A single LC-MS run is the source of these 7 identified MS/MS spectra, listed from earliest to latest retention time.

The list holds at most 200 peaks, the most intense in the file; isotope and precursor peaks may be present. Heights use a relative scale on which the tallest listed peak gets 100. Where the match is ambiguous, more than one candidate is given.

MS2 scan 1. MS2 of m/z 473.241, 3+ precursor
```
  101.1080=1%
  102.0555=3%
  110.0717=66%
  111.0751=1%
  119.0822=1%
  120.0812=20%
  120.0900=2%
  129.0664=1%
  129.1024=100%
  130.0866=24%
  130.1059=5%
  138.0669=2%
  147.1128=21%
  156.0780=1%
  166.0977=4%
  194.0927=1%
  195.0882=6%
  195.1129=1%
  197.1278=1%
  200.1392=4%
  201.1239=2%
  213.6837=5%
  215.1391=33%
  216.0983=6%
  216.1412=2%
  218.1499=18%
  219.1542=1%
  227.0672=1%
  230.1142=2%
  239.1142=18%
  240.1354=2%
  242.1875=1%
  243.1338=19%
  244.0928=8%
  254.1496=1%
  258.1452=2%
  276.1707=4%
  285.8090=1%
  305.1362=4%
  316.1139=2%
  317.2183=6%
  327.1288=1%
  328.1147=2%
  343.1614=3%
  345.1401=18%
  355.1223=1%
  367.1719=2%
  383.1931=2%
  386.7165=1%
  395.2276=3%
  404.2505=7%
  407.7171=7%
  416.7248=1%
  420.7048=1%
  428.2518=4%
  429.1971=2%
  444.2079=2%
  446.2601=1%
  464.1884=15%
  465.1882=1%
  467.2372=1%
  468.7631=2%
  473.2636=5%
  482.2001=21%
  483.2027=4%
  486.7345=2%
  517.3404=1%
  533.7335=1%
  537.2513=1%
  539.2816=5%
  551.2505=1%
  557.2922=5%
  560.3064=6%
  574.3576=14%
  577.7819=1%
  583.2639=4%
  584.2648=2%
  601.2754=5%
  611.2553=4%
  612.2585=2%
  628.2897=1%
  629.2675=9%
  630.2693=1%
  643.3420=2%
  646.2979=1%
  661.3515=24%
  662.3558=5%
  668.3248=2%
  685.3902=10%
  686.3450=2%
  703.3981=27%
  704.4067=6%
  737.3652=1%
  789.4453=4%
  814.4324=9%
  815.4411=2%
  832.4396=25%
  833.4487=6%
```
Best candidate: HTQDFKTNEVAK, very strong, 99%
Elemental formula: C61H96N18O21
Monoisotopic mass: 1416.6997 Da
Share of listed intensity explained: 65%
Bond coverage: 10 of 11
Peak identities: 101.1080 -> Imm-K | 102.0555 -> Imm-E | 110.0717 -> Imm-H | 111.0751 -> Imm-H 13C | 120.0812 -> Imm-F | 129.1024 -> y1-H2O | 130.0866 -> y1-NH3 | 130.1059 -> y1-H2O 13C | 147.1128 -> y1 | 200.1392 -> y2-H2O | 201.1239 -> y2-NH3 | 216.0983 -> internal TN | 218.1499 -> y2 | 219.1542 -> y2 13C | 230.1142 -> internal TQ | 239.1142 -> b2 | 244.0928 -> internal QD | 276.1707 -> internal FK | 317.2183 -> y3 | 327.1288 -> internal TQD-H2O | 343.1614 -> internal NEV | 345.1401 -> internal TQD | 367.1719 -> b3 | 386.7165 -> y7-NH3++ | 395.2276 -> y7++ | 420.7048 -> b7-H2O++ | 428.2518 -> y4-H2O | 444.2079 -> internal TNEV | 446.2601 -> y4 | 464.1884 -> b4-H2O | 465.1882 -> b4-H2O 13C | 467.2372 -> prec-H2O+++ | 468.7631 -> y8++ | 482.2001 -> b4 | 483.2027 -> b4 13C | 486.7345 -> b8++ | 551.2505 -> b9++ | 560.3064 -> y5 | 601.2754 -> a5 | 611.2553 -> b5-H2O | 612.2585 -> b5-H2O 13C | 629.2675 -> b5 | 630.2693 -> b5 13C | 643.3420 -> y6-H2O | 661.3515 -> y6 | 662.3558 -> y6 13C | 789.4453 -> y7

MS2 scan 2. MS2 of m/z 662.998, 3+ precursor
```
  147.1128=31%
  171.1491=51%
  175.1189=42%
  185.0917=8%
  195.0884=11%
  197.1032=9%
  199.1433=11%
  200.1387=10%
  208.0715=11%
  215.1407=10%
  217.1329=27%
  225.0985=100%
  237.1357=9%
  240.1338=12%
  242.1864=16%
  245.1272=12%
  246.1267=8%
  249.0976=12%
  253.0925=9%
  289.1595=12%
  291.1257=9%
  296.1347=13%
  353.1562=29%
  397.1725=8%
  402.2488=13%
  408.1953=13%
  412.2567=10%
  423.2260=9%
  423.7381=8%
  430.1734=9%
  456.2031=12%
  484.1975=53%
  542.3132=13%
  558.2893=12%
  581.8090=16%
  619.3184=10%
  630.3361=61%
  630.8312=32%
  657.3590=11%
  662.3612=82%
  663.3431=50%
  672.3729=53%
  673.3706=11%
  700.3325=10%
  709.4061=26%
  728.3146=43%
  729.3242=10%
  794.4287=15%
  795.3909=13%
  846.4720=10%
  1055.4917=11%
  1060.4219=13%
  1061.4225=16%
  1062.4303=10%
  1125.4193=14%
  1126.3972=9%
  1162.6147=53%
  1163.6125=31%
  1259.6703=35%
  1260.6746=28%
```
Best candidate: SHAGMPFPPAAKKEDFEK, very strong, 99%
Elemental formula: C90H135N23O26S
Monoisotopic mass: 1985.9669 Da
Share of listed intensity explained: 48%
Bond coverage: 10 of 17
Peak identities: 147.1128 -> y1 | 197.1032 -> a2 | 200.1387 -> internal AK | 217.1329 -> internal PF-CO | 225.0985 -> b2 | 240.1338 -> internal PAA | 245.1272 -> internal PF | 291.1257 -> b6++ | 296.1347 -> b3 | 353.1562 -> b4 | 423.2260 -> y3 | 456.2031 -> a5 | 484.1975 -> b5 | 581.8090 -> y10++ | 630.3361 -> y11++ | 728.3146 -> b7 | 729.3242 -> b7 13C | 795.3909 -> y6 | 1162.6147 -> y10 | 1163.6125 -> y10 13C | 1259.6703 -> y11 | 1260.6746 -> y11 13C

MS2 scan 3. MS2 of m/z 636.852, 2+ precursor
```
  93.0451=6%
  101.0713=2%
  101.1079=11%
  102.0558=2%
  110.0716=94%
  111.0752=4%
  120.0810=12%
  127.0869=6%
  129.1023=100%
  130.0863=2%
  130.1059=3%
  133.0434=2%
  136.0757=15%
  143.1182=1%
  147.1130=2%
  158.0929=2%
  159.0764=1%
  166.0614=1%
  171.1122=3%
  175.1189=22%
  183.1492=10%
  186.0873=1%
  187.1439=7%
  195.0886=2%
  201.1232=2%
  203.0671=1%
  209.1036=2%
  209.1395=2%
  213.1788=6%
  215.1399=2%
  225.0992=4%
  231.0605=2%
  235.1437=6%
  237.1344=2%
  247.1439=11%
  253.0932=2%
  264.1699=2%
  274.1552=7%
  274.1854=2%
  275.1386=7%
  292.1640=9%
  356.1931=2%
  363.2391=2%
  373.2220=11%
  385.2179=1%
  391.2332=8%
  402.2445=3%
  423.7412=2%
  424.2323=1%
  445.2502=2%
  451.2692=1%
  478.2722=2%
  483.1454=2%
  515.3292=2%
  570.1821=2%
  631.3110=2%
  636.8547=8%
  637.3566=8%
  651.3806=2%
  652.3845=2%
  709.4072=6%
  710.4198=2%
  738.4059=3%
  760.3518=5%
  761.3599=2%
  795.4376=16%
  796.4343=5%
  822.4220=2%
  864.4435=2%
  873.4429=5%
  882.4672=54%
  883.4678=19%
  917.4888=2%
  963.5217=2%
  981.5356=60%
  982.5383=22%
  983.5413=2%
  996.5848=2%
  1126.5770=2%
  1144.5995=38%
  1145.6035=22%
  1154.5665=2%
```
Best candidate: KYVSGSSLYIR, very strong, 99%
Elemental formula: C58H93N15O17
Monoisotopic mass: 1271.6874 Da
Share of listed intensity explained: 51%
Bond coverage: 8 of 10
Peak identities: 101.1079 -> a1 | 136.0757 -> Imm-Y | 158.0929 -> y1-NH3 | 175.1189 -> y1 | 201.1232 -> internal SL | 264.1699 -> a2 | 274.1552 -> b2-H2O | 275.1386 -> b2-NH3 | 292.1640 -> b2 | 363.2391 -> a3 | 373.2220 -> b3-H2O | 391.2332 -> b3 | 451.2692 -> y3 | 478.2722 -> b4 | 636.8547 -> prec++ | 637.3566 -> prec++ 13C | 651.3806 -> y5 | 738.4059 -> y6 | 795.4376 -> y7 | 796.4343 -> y7 13C | 822.4220 -> b8 | 864.4435 -> y8-H2O | 882.4672 -> y8 | 883.4678 -> y8 13C | 963.5217 -> y9-H2O | 981.5356 -> y9 | 982.5383 -> y9 13C | 983.5413 -> y9 13C2 | 1126.5770 -> y10-H2O | 1144.5995 -> y10 | 1145.6035 -> y10 13C

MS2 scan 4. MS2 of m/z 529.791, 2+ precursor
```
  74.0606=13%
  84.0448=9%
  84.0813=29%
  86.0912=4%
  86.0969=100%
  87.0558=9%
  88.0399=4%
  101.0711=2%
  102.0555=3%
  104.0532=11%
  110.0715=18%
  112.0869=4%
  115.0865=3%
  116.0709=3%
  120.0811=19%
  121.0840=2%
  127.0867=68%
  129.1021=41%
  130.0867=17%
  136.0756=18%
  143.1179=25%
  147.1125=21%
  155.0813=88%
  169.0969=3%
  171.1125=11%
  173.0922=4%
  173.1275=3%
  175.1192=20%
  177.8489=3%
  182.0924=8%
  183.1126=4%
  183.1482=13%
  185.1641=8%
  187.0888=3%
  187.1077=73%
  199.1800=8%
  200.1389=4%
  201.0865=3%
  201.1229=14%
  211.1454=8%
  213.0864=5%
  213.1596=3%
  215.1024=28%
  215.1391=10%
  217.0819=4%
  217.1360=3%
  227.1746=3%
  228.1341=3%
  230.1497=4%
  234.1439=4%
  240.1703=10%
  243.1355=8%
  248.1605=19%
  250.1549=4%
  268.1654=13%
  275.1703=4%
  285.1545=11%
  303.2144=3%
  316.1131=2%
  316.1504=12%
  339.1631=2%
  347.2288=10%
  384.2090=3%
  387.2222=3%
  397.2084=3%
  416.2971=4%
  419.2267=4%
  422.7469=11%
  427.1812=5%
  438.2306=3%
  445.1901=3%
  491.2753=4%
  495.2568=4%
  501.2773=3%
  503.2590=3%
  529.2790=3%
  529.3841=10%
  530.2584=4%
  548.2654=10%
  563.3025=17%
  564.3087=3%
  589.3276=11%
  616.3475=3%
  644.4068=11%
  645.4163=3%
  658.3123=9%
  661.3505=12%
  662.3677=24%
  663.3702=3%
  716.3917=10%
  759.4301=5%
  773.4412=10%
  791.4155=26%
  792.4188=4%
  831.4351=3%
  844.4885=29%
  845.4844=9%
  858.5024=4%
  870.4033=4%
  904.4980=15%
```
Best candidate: GPLEVTDVTK, very strong, 99%
Elemental formula: C46H79N11O17
Monoisotopic mass: 1057.5655 Da
Share of listed intensity explained: 49%
Bond coverage: 8 of 9
Peak identities: 74.0606 -> Imm-T | 84.0448 -> Imm-E-H2O | 84.0813 -> Imm-K-NH3 | 86.0969 -> Imm-L/I | 88.0399 -> Imm-D | 102.0555 -> Imm-E | 127.0867 -> a2 | 129.1021 -> y1-H2O | 130.0867 -> y1-NH3 | 147.1125 -> y1 | 155.0813 -> b2 | 230.1497 -> y2-H2O | 240.1703 -> a3 | 248.1605 -> y2 | 250.1549 -> b3-H2O | 268.1654 -> b3 | 316.1504 -> internal VTD | 347.2288 -> y3 | 397.2084 -> b4 | 445.1901 -> internal EVTD | 501.2773 -> y9++ | 563.3025 -> y5 | 564.3087 -> y5 13C | 662.3677 -> y6 | 663.3702 -> y6 13C | 791.4155 -> y7 | 792.4188 -> y7 13C | 904.4980 -> y8
Probably co-isolated: C(cam)KLTITPDYGYGAK, 3+, precursor 529.60. Ions: 275.1703 -> y3 | 495.2568 -> y5 | 616.3475 -> b5 | 870.4033 -> y8

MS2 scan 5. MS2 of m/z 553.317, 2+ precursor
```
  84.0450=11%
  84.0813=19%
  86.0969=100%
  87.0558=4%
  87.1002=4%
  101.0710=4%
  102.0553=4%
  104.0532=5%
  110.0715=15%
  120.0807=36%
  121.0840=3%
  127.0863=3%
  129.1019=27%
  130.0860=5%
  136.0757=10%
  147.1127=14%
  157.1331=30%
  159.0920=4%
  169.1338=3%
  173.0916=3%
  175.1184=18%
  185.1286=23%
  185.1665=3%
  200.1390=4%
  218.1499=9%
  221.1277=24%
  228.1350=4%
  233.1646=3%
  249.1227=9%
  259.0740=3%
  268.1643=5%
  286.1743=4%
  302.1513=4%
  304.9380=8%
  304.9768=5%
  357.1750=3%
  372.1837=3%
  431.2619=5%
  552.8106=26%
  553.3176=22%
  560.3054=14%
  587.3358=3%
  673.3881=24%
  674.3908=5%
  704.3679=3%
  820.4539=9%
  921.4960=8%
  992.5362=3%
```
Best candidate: LATFIENVAK, very strong, 99%
Elemental formula: C51H84N12O15
Monoisotopic mass: 1104.6179 Da
Share of listed intensity explained: 77%
Bond coverage: 8 of 9
Peak identities: 84.0450 -> Imm-E-H2O | 84.0813 -> Imm-K-NH3 | 86.0969 -> Imm-L/I | 87.0558 -> Imm-N | 87.1002 -> Imm-L/I 13C | 102.0553 -> Imm-E | 120.0807 -> Imm-F | 121.0840 -> Imm-F 13C | 129.1019 -> y1-H2O | 130.0860 -> y1-NH3 | 147.1127 -> y1 | 157.1331 -> a2 | 173.0916 -> internal AT | 185.1286 -> b2 | 200.1390 -> y2-H2O | 218.1499 -> y2 | 221.1277 -> internal TF-CO | 249.1227 -> internal TF | 268.1643 -> b3-H2O | 286.1743 -> b3 | 357.1750 -> internal IEN | 431.2619 -> y4 | 553.3176 -> prec++ | 560.3054 -> y5 | 673.3881 -> y6 | 674.3908 -> y6 13C | 820.4539 -> y7 | 921.4960 -> y8 | 992.5362 -> y9

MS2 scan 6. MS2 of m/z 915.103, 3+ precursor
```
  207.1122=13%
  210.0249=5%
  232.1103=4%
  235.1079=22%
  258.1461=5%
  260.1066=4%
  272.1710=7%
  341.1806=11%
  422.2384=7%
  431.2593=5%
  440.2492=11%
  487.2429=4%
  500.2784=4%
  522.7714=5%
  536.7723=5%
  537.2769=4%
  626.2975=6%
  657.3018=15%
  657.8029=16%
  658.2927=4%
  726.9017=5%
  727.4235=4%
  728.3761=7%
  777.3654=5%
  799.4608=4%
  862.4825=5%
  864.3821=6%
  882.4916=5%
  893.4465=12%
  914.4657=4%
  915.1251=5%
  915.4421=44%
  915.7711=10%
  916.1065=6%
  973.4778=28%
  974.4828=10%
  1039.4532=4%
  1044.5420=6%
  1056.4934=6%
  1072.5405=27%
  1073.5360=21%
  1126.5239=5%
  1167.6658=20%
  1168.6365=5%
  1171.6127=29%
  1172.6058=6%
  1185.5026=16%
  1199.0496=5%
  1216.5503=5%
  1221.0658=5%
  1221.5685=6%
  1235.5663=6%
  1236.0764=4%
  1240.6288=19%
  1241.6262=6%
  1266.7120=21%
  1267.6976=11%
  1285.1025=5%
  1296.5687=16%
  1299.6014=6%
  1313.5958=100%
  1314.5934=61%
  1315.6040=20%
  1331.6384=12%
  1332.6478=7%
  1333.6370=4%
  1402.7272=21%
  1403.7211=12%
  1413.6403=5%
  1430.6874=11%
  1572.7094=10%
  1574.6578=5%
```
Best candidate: SFIPRDEQVVC(cam)VPC(cam)YERDFAQK, strong, 90%
Elemental formula: C120H183N33O37S2
Monoisotopic mass: 2742.2894 Da
Share of listed intensity explained: 57%
Bond coverage: 9 of 21
Peak identities: 207.1122 -> a2 | 232.1103 -> internal VC(cam)-CO | 235.1079 -> b2 | 258.1461 -> y2-NH3 | 260.1066 -> internal VC(cam) | 487.2429 -> b8++ | 536.7723 -> b9++ | 537.2769 -> b9++ 13C | 657.3018 -> y10++ | 657.8029 -> b11-NH3++ | 893.4465 -> y7 | 973.4778 -> b8 | 974.4828 -> b8 13C | 1044.5420 -> a9 | 1056.4934 -> y8 | 1072.5405 -> b9 | 1073.5360 -> b9 13C | 1171.6127 -> b10 | 1172.6058 -> b10 13C | 1216.5503 -> y9 | 1296.5687 -> y10-NH3 | 1313.5958 -> y10 | 1314.5934 -> y10 13C | 1315.6040 -> y10 13C2 | 1331.6384 -> b11 | 1332.6478 -> b11 13C | 1430.6874 -> b12 | 1572.7094 -> y12

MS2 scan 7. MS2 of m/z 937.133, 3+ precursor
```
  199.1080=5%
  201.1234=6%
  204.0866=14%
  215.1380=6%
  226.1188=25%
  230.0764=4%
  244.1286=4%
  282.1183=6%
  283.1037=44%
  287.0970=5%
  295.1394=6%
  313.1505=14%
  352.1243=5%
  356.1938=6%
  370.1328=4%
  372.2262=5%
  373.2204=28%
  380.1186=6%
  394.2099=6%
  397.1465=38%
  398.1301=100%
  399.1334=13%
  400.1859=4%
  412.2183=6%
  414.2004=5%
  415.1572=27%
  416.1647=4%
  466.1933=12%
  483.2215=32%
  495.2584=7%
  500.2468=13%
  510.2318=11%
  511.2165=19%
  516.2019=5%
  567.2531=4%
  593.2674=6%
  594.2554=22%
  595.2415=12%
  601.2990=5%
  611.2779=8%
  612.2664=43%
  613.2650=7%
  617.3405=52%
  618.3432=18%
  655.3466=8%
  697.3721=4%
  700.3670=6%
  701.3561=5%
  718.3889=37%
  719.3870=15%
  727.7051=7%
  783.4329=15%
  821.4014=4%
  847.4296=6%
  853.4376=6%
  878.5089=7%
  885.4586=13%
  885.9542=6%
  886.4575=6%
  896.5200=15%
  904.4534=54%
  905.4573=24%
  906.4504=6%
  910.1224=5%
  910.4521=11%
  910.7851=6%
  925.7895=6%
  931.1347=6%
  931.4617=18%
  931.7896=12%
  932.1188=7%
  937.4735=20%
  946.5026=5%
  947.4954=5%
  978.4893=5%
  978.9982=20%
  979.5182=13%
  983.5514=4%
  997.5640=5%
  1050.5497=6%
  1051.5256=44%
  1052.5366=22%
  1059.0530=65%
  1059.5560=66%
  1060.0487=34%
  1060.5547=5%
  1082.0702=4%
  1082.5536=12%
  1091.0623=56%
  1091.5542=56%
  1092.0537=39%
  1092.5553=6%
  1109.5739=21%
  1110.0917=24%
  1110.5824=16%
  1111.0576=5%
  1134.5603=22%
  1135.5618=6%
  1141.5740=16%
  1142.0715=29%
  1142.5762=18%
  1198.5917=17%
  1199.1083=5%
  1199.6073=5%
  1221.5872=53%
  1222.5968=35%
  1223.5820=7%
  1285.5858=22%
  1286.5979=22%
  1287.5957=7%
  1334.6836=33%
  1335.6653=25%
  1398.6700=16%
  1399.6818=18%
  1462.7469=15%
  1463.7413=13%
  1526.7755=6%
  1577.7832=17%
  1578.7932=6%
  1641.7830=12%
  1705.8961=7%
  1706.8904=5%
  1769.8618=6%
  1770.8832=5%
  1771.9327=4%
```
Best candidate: QGNDITPQSVKDKLSM(ox)FGETPFPTR, very strong, 99%
Elemental formula: C122H193N33O41S
Monoisotopic mass: 2808.3752 Da
Share of listed intensity explained: 69%
Bond coverage: 15 of 24
Peak identities: 199.1080 -> internal TP | 201.1234 -> internal LS | 215.1380 -> internal IT | 226.1188 -> internal PQ | 230.0764 -> internal ND | 244.1286 -> internal KD | 282.1183 -> b3-H2O | 283.1037 -> b3-NH3 | 287.0970 -> internal GND | 295.1394 -> internal PQS-H2O | 313.1505 -> internal PQS | 356.1938 -> y3-NH3 | 372.2262 -> internal KDK | 373.2204 -> y3 | 397.1465 -> b4-H2O | 398.1301 -> b4-NH3 | 399.1334 -> b4-NH3 13C | 400.1859 -> internal GNDI | 412.2183 -> internal PQSV | 414.2004 -> internal TPQS | 415.1572 -> b4 | 416.1647 -> b4 13C | 510.2318 -> b5-H2O | 511.2165 -> b5-NH3 | 611.2779 -> b6-H2O | 612.2664 -> b6-NH3 | 613.2650 -> b6-NH3 13C | 617.3405 -> y5 | 618.3432 -> y5 13C | 700.3670 -> y6-H2O | 701.3561 -> y6-NH3 | 718.3889 -> y6 | 719.3870 -> y6 13C | 821.4014 -> y14++ | 847.4296 -> y7 | 885.4586 -> y15++ | 885.9542 -> y15++ 13C | 886.4575 -> y15++ 13C2 | 904.4534 -> y8 | 905.4573 -> y8 13C | 931.1347 -> prec-H2O+++ | 931.4617 -> prec-NH3+++ | 931.7896 -> prec-NH3+++ 13C | 932.1188 -> prec-NH3+++ 13C2 | 946.5026 -> y17-CH4SO++ | 978.4893 -> y17++ | 1051.5256 -> y9 | 1052.5366 -> y9 13C | 1059.0530 -> y19-CH4SO++ | 1059.5560 -> y19-CH4SO++ 13C | 1060.0487 -> y19-CH4SO++ 13C2 | 1060.5547 -> y19-CH4SO++ 13C3 | 1082.5536 -> y19-NH3++ | 1091.0623 -> y19++ | 1109.5739 -> y20-CH4SO++ | 1134.5603 -> y10-CH4SO | 1135.5618 -> y10-CH4SO 13C | 1141.5740 -> y20++ | 1142.0715 -> y20++ 13C | 1142.5762 -> y20++ 13C2 | 1221.5872 -> y11-CH4SO | 1222.5968 -> y11-CH4SO 13C | 1285.5858 -> y11 | 1286.5979 -> y11 13C | 1287.5957 -> y11 13C2 | 1398.6700 -> y12 | 1399.6818 -> y12 13C | 1526.7755 -> y13 | 1641.7830 -> y14 | 1705.8961 -> y15-CH4SO | 1706.8904 -> y15-CH4SO 13C | 1769.8618 -> y15

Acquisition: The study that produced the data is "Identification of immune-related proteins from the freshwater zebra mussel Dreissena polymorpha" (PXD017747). Source species: Dreissena polymorpha. For digestion, trypsin was used. Instrument for these spectra: Q Exactive HF.